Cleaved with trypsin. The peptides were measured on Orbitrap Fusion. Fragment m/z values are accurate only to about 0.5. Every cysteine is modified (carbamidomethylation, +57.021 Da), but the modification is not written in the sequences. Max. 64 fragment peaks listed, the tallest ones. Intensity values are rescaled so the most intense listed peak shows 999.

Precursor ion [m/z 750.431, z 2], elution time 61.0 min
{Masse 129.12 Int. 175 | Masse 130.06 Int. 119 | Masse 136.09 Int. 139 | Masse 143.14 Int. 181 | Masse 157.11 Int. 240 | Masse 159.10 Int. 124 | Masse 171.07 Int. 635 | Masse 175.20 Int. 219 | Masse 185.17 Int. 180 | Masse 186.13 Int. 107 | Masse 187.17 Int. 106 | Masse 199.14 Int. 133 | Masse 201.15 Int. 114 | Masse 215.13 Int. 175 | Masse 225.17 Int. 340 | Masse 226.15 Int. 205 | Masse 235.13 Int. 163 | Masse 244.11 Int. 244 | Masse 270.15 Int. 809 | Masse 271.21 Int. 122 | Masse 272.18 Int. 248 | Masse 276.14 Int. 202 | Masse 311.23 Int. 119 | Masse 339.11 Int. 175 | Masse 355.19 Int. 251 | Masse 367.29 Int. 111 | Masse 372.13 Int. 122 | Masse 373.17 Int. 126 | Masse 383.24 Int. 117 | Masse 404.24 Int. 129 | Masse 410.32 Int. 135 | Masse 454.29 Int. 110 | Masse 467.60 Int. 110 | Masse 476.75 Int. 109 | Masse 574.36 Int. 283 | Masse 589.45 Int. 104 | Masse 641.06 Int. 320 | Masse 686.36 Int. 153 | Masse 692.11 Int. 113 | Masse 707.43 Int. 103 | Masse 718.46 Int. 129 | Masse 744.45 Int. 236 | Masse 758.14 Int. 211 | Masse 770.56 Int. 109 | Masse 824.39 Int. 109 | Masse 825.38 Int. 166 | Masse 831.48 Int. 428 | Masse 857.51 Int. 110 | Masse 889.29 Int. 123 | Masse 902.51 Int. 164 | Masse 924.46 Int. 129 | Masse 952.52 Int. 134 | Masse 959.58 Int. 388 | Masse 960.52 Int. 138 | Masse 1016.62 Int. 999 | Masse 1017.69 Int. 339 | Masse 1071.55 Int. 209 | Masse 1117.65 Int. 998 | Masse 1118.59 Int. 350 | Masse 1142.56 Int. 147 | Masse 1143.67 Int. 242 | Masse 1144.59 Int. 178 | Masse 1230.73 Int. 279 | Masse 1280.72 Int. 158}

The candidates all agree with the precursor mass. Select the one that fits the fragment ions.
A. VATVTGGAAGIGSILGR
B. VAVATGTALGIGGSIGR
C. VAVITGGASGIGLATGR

Answer: C

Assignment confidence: 0.99
Labelled peaks:
| m/z | ion |
|---|---|
| 143.14 | a2 |
| 157.11 | y1-H2O |
| 171.07 | b2 |
| 175.20 | y1 |
| 215.13 | y2-NH3 |
| 270.15 | b3 |
| 383.24 | b4 |
| 404.24 | y4 |
| 574.36 | y6 |
| 744.45 | y8 |
| 831.48 | y9 |
| 902.51 | y10 |
| 959.58 | y11 |
| 960.52 | y11 isotope |
| 1016.62 | y12 |
| 1017.69 | y12 isotope |
| 1117.65 | y13 |
| 1118.59 | y13 isotope |
| 1230.73 | y14 |